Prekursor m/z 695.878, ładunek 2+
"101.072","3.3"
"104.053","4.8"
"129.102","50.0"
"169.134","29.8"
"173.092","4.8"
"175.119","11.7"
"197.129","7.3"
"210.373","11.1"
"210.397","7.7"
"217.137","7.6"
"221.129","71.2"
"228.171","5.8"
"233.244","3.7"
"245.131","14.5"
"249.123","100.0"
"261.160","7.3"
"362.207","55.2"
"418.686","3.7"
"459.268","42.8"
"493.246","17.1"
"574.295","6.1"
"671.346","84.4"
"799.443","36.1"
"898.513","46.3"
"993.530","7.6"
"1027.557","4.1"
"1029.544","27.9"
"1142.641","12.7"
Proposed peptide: TFIMVKPDGVQR
Certainty: 99%
Calculated mass: 1389.7439 Da
Explained intensity: 81%
Source protein: Nucleoside diphosphate kinase (ndk, P31103)
Location: 5-16
Protein's organism: Bacillus subtilis
Observed mass: 1389.741 Da
Residues the ladder does not order: T1-F2, G9-Q11
Peak identities: [(101.072, "imm. Q"), (104.053, "imm. M"), (175.119, "y1"), (217.137, "IM-CO internal"), (221.129, "a2"), (228.171, "VK internal"), (245.131, "IM internal"), (249.123, "b2"), (261.160, "FI internal"), (362.207, "b3"), (459.268, "y4"), (493.246, "b4"), (574.295, "y5"), (671.346, "y6"), (799.443, "y7"), (898.513, "y8"), (1029.544, "y9"), (1142.641, "y10")]

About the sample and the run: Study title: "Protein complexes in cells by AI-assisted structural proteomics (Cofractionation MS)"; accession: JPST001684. Sample origin: Bacillus subtilis subsp. subtilis str. 168. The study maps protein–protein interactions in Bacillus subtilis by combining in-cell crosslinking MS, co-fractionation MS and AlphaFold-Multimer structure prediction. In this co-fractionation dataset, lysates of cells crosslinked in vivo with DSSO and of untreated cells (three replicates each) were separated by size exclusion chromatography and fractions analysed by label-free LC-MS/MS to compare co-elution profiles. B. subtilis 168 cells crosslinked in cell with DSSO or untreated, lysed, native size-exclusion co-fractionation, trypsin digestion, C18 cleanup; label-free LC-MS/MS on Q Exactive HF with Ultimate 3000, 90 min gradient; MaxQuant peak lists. Recorded for this sample: strain: 168. enzyme=trypsin.